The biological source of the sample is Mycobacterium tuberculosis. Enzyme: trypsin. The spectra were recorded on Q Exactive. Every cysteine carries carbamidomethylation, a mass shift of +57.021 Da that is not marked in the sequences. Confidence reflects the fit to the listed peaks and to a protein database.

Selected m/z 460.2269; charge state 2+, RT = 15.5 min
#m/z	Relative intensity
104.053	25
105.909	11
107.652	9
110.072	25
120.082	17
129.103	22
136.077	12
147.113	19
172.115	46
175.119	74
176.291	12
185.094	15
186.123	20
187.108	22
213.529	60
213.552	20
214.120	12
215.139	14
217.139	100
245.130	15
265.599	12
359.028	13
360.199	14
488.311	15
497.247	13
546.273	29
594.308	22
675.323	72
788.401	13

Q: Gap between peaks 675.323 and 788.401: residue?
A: A difference of 113.078 is observed; it matches leucine or isoleucine (L/I), residue mass 113.084.

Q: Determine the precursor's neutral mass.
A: The expression (m/z − 1.00728) × 2 evaluates to 918.439 Da.

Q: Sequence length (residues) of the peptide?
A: The peptide has 7 residues.

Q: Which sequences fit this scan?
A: MIEAYHR - high

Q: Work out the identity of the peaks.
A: [(104.05, "imm(M)"), (110.07, "imm(H)"), (136.08, "imm(Y)"), (175.12, "y1"), (217.14, "a2"), (245.13, "b2"), (546.27, "y4"), (675.32, "y5"), (788.40, "y6")]